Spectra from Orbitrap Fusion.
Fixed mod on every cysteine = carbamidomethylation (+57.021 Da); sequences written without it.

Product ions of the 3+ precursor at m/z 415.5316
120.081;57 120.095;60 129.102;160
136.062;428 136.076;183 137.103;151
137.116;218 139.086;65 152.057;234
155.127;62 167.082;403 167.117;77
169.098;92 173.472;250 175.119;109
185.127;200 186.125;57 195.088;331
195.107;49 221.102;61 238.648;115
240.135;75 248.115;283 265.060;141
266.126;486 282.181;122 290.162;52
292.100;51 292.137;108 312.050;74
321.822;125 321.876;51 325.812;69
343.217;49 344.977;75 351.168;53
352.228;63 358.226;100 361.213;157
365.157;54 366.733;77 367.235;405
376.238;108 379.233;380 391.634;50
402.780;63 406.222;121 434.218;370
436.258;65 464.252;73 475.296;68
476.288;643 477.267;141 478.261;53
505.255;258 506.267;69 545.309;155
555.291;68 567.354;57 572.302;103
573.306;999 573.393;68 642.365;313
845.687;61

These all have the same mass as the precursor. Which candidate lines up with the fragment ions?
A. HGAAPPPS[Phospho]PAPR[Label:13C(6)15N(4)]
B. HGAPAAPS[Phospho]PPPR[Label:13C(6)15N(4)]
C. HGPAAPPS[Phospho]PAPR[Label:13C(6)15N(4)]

HGAPAAPS[Phospho]PPPR[Label:13C(6)15N(4)], listed as B. Looking at matched b and y ions, we get 5 for A, 9 for B and 5 for C.

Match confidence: confident, 99%
Fragment annotation:
* 167.117 = y1-18
* 185.127 = y1
* 195.088 = b2
* 238.648 = y4^2
* 240.135 = int. APA
* 248.115 = b3-18
* 266.126 = b3
* 282.181 = y2
* 379.233 = y3
* 406.222 = a5
* 434.218 = b5
* 476.288 = y4
* 505.255 = b6
* 506.267 = b6 isotope
* 545.309 = y5-98
* 642.365 = y6-98